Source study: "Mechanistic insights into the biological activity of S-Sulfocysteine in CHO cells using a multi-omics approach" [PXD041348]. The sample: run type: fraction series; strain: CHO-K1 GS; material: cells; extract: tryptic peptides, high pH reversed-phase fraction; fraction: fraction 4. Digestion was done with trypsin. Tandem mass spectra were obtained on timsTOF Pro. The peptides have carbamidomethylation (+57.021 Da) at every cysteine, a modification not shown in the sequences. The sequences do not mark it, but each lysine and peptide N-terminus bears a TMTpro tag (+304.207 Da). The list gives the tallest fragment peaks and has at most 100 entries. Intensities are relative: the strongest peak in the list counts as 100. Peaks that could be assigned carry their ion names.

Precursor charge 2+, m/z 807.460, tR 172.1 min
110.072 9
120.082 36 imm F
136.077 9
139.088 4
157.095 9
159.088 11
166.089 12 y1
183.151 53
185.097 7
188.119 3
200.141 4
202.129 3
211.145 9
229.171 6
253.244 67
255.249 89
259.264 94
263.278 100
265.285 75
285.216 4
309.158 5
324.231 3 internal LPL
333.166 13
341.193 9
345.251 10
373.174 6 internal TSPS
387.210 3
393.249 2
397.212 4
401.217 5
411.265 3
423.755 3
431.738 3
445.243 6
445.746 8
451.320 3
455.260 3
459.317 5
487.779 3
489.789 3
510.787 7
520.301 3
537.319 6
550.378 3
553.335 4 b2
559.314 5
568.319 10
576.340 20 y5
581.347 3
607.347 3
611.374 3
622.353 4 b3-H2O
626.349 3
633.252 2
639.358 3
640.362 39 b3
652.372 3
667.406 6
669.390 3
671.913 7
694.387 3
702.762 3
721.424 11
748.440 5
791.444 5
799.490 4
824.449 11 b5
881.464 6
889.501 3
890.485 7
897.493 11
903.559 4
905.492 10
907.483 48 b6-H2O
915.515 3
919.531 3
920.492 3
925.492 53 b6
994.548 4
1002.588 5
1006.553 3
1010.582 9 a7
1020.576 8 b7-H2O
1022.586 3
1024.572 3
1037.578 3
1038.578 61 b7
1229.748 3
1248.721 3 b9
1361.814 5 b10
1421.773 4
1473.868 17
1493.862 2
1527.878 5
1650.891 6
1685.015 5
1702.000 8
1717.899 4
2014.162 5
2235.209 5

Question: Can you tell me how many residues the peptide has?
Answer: 12 amino acid residues.

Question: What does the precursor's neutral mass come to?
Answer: From (m/z − 1.00728) × 2 we get 1612.905 Da.

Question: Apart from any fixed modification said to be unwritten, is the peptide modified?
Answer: None to report.

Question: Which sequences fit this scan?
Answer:
- FTSPSTLPLISF 99%

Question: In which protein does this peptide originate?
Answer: NOC2 like nucleolar associated transcriptional repressor (Noc2l, G3IJ36), residues 347 to 358; number of other genes with the same peptide: 1.

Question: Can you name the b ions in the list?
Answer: b2, b3, b5, b6, b7, b9 and b10.

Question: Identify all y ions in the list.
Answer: y1 and y5.